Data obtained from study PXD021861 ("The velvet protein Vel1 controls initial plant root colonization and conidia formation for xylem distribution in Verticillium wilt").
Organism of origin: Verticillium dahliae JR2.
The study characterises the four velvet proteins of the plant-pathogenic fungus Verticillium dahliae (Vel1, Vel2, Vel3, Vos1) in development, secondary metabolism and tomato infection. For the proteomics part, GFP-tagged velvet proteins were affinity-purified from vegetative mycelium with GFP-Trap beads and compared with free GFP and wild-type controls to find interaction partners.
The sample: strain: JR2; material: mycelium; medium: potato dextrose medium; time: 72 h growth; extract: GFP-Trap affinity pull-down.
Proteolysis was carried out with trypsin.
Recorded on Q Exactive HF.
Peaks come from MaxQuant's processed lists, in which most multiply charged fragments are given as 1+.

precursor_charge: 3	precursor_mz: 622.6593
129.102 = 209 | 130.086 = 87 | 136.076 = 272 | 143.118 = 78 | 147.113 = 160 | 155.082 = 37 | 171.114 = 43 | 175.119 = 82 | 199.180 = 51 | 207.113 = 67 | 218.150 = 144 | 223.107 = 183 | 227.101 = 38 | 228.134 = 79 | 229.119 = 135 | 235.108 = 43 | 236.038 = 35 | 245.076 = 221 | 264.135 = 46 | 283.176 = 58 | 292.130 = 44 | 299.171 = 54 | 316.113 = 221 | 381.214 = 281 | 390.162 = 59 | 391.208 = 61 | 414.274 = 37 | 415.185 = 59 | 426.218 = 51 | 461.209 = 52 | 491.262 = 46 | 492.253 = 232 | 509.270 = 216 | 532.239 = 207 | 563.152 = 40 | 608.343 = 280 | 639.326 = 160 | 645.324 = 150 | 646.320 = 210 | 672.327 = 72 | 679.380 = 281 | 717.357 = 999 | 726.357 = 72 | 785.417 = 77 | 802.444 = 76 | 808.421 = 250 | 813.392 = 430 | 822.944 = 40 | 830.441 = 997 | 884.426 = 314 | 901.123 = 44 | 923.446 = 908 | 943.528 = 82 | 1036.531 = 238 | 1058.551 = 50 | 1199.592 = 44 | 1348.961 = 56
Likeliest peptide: [Carbamidomethyl]-KPEYAALIDEAVQYAK
Estimated probability: 40%
Close rivals: K[Carbamidomethyl]PEYAALIDEAVQYAK (10%); KPE[Carbamidomethyl]YAALIDEAVQYAK (10%)
The fragments leave the site open.
Observed mass: 1864.956 Da
Labelled peaks for the first candidate:
129.102 = 209 (y1-H2O) | 130.086 = 87 (y1-NH3) | 136.076 = 272 (immonium Y) | 143.118 = 78 (AV-CO internal) | 147.113 = 160 (y1) | 155.082 = 37 (?) | 171.114 = 43 (AV internal) | 175.119 = 82 (?) | 199.180 = 51 (?) | 207.113 = 67 (YA-CO internal) | 218.150 = 144 (y2) | 223.107 = 183 (?) | 227.101 = 38 (PE internal) | 228.134 = 79 (VQ internal) | 229.119 = 135 (ID internal) | 235.108 = 43 (YA internal) | 236.038 = 35 (?) | 245.076 = 221 (DE internal) | 264.135 = 46 (QY-CO internal) | 283.176 = 58 (b2) | 292.130 = 44 (QY internal) | 299.171 = 54 (AVQ internal) | 316.113 = 221 (DEA internal) | 381.214 = 281 (y3) | 390.162 = 59 (?) | 391.208 = 61 (?) | 414.274 = 37 (?) | 415.185 = 59 (DEAV internal) | 426.218 = 51 (?) | 461.209 = 52 (?) | 491.262 = 46 (y4-H2O) | 492.253 = 232 (?) | 509.270 = 216 (y4) | 532.239 = 207 (PEYAA internal) | 563.152 = 40 (?) | 608.343 = 280 (y5) | 639.326 = 160 (?) | 645.324 = 150 (PEYAAL internal) | 646.320 = 210 (b5) | 672.327 = 72 (?) | 679.380 = 281 (y6) | 717.357 = 999 (b6) | 726.357 = 72 (?) | 785.417 = 77 (?) | 802.444 = 76 (a7) | 808.421 = 250 (y7) | 813.392 = 430 (?) | 822.944 = 40 (?) | 830.441 = 997 (b7) | 884.426 = 314 (?) | 901.123 = 44 (?) | 923.446 = 908 (y8) | 943.528 = 82 (b8) | 1036.531 = 238 (y9) | 1058.551 = 50 (b9) | 1199.592 = 44 (?) | 1348.961 = 56 (?)